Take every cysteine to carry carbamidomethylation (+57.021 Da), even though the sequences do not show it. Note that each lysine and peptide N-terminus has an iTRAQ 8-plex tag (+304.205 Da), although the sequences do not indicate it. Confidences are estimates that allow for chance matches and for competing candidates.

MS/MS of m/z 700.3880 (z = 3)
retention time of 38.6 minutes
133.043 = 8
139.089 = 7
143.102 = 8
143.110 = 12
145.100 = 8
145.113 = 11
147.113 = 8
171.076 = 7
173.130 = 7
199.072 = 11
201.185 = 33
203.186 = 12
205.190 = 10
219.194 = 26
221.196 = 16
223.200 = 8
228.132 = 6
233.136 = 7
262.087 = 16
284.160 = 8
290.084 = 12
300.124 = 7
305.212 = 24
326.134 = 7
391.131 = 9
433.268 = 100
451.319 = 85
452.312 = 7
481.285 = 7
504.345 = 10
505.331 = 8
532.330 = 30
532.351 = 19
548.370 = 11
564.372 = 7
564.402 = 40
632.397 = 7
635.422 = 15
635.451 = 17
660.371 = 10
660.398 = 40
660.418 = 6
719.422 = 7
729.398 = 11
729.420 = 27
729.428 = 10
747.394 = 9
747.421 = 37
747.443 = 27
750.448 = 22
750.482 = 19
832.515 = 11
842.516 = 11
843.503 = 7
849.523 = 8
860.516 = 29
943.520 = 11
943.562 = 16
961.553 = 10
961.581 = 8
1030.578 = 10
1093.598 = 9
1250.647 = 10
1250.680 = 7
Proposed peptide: QVQSLTCEVDALK (99%)
Formula: C76[13C]14H155N23[15N]2O29S
Theoretical neutral mass: 2098.1554 Da
Precursor error: -6.3 ppm
From protein: Vimentin (VIM, A0ABI7YXG4)
Order not shown by the fragments: C7-E8, V9-D10
What each peak is:
* 433.268 = b1
* 451.319 = y1
* 660.398 = b3
* 564.402 = y2
* 747.421 = b4
* 532.330 = b2
* 860.516 = b5
* 729.420 = b4-H2O
* 305.212 = intact tag
* 635.451 = y3
* 262.087 = int TC
* 943.562 = b6-H2O
* 842.516 = b5-H2O
* 832.515 = y5-NH3
* 961.553 = b6
* 504.345 = a2
* 1250.647 = b8
* 133.043 = imm. C(cam)
* 849.523 = y5
* 632.397 = a3
* 481.285 = y6-NH3^2
* 843.503 = b5-NH3

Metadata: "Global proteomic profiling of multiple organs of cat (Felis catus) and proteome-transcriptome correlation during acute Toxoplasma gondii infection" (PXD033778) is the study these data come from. The sample analysed here came from Felis catus. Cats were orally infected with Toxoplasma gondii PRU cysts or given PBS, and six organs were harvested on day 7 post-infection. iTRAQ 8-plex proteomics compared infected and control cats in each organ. Sample details: time: 7 days post-infection. The proteins had been digested by trypsin. Spectra from TripleTOF 5600.